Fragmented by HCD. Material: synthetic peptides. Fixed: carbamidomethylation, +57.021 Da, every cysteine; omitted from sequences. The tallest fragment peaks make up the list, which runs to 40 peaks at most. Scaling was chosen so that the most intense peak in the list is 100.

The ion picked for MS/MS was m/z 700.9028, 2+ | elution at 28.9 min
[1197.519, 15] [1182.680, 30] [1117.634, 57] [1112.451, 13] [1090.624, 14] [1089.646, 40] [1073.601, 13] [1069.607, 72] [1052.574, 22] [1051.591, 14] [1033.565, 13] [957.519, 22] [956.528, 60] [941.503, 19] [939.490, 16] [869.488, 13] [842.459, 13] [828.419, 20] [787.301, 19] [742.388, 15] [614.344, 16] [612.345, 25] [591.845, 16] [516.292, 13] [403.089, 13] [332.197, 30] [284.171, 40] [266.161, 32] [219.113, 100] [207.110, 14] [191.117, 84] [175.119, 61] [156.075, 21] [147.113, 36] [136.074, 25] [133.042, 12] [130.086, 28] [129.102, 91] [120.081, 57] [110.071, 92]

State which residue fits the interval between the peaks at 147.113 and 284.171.
For a gap of 137.058, the match is histidine (H), with residue mass 137.059.

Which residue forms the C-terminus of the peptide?
K = lysine.

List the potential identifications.
AFILSSRLTQHK, probability 0.99

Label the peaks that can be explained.
147.11	y1
284.17	y2
869.49	y7
956.53	y8
1069.61	y9
1182.68	y10
591.85	y10++
219.11	b2
332.20	b3
1117.63	b10
129.10	y1-H2O
130.09	y1-NH3
266.16	y2-H2O
939.49	y8-NH3
1051.59	y9-H2O
1052.57	y9-NH3
191.12	a2
1089.65	a10
110.07	immonium H
120.08	immonium F

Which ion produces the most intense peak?
The peak at m/z 219.113 comes from b2, that is, the first 2 residues (AF), charge 1+.

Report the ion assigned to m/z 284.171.
m/z 284.171 corresponds to y2, i.e. the last 2 residues (HK), charge 1+.

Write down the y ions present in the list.
y1, y2, y7, y8, y9 and y10.

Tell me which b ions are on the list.
b2, b3 and b10.